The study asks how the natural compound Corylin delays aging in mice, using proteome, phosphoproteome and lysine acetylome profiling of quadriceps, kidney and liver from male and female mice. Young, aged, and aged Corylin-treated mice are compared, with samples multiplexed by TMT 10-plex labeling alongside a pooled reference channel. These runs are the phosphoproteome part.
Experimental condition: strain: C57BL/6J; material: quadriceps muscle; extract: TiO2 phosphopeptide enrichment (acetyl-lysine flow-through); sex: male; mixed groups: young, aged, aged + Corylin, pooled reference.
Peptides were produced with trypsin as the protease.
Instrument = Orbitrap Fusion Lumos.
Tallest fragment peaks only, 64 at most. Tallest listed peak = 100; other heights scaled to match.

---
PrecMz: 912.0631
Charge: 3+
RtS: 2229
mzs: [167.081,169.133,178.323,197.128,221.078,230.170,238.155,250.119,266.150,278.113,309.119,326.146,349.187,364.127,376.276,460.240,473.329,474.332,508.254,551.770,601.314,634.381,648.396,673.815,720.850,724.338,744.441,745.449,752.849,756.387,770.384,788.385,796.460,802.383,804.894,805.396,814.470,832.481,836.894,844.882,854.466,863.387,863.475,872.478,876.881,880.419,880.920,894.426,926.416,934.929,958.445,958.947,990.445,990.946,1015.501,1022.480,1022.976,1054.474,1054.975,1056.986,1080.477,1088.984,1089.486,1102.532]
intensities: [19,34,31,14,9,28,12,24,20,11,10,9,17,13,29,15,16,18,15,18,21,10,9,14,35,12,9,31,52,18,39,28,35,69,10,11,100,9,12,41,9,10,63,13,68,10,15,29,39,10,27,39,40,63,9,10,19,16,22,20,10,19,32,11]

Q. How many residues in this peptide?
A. 23 residues in total.

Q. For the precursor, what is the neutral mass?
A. 2733.167 Da, the result of (m/z minus 1.00728) times 3.

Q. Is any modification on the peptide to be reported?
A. Yes. On the peptide: a TMT 6/10/11-plex tag on the N-terminus, oxidation on M10, methylthio (MMTS) blocking on C14 and phosphorylation on S18.

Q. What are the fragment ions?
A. 460.240 = y5, 601.314 = b4, 1015.501 = b7, 508.254 = b7²⁺, 1102.532 = b8, 551.770 = b8²⁺, 673.815 = b10²⁺, 724.338 = b11²⁺, 752.849 = b12²⁺, 802.383 = b13²⁺, 876.881 = b14²⁺, 926.416 = b15²⁺, 990.445 = b16²⁺, 1054.474 = b17²⁺, 1088.984 = b18-H3PO4²⁺, 364.127 = int(S[Phospho]PV), 230.170 = tag ion, 990.946 = b16²⁺ M+1, 1054.975 = b17²⁺ M+1, 1089.486 = b18-H3PO4²⁺ M+1

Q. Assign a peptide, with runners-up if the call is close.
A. [TMT6plex]-QGADREESPM[Oxidation]TGVC[Methylthio]VQQS[Phospho]PVASS
Match confidence: 99%

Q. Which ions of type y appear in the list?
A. y5.

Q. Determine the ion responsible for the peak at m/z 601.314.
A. The peak at m/z 601.314 is assigned to b4, which represents the first 4 residues (QGAD), charge 1+.